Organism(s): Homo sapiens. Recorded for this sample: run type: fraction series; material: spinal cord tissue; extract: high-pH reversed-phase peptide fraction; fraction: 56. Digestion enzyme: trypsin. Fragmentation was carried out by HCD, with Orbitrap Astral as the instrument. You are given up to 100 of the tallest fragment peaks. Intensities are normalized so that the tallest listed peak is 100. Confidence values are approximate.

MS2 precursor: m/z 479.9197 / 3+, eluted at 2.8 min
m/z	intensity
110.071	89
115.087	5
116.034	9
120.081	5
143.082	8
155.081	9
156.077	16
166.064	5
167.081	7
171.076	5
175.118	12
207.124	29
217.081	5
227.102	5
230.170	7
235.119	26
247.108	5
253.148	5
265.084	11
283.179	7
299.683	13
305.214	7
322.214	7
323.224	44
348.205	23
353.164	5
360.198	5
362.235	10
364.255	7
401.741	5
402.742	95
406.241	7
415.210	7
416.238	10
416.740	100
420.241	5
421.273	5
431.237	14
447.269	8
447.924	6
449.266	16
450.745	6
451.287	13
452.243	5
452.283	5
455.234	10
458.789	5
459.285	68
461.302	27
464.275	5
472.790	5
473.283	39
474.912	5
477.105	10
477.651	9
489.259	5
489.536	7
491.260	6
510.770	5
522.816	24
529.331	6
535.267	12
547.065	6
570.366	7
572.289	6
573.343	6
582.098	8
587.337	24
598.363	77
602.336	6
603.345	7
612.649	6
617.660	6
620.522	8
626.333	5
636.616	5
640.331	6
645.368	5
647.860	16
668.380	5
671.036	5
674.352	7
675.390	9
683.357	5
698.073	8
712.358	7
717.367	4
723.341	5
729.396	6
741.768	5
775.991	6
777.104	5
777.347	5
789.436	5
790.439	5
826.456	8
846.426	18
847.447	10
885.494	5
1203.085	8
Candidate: [+304.2071]-GVHPHIVEMD
Assignment confidence: near certain
Other possibilities: -
Chemical formula: C57[13C]7H101N15[15N]2O18S; Precursor mass error: -2.4 ppm; Matched intensity: 37%; Protein match: Nebulette (NEBL, O76041); Protein's organism: Homo sapiens; Neutral mass: 1436.737 Da; Peptide ends: one end was not made by the enzyme
Assignments: 110.071 Imm-H | 116.034 y1-H2O | 265.084 y2 | 299.683 b3 2+ | 305.214 whole tag | 348.205 int PHI | 362.235 b1 | 416.740 b5 2+ | 447.269 int PHIV | 461.302 b2 | 464.275 b6-H2O 2+ | 473.283 b6 2+ | 522.816 b7 2+ | 570.366 a3 | 587.337 b8 2+ | 598.363 b3